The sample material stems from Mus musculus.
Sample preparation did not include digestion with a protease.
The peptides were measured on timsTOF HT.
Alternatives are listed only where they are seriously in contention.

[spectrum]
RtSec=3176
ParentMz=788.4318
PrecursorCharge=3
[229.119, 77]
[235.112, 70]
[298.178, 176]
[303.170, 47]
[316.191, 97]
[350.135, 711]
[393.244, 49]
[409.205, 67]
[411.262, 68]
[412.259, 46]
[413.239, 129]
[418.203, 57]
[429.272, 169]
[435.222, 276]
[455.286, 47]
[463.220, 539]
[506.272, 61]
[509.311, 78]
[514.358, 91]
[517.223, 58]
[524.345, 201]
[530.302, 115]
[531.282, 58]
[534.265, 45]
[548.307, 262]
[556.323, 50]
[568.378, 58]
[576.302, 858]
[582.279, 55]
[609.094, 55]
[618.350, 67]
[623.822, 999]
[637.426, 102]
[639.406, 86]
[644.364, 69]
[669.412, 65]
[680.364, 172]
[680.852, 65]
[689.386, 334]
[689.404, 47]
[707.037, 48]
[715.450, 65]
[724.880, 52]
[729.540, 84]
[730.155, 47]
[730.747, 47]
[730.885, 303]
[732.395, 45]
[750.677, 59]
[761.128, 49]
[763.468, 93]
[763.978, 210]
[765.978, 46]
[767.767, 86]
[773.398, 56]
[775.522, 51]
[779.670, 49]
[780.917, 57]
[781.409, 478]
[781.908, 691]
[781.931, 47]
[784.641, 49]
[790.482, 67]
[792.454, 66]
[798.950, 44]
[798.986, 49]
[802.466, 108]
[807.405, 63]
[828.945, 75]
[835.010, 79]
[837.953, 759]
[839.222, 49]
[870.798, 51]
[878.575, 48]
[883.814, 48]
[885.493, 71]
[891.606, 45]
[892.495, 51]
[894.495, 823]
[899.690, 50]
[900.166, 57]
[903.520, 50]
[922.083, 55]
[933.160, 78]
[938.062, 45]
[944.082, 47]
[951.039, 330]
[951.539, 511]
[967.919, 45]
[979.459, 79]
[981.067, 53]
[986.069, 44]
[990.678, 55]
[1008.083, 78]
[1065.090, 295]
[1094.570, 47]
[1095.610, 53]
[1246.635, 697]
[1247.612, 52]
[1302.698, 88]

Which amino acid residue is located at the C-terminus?
Valine, written V.

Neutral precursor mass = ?
2362.274 Da, the result of (m/z minus 1.00728) times 3.

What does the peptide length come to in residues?
Residues: 20.

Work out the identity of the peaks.
229.119: y2-NH3, 350.135: b3, 409.205: y3, 413.239: int TTIP, 429.272: int ILTT, 435.222: a4, 455.286: int DLLI, 463.220: b4, 548.307: a5, 576.302: b5, 623.822: y10(2+), 680.364: y11(2+), 689.386: b6, 730.885: y12(2+), 781.409: y13(2+), 781.908: y13(2+) isotope, 802.466: b7, 828.945: y14-H2O(2+), 837.953: y14(2+), 894.495: y15(2+), 903.520: b8, 951.039: y16(2+), 951.539: y16(2+) isotope, 1065.090: y18(2+), 1246.635: y10

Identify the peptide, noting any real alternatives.
AYDLLILTTIPGLNYRHYQV 99%

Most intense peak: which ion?
That's y10(2+) at m/z 623.822, in other words the last 10 residues (PGLNYRHYQV), charge 2+.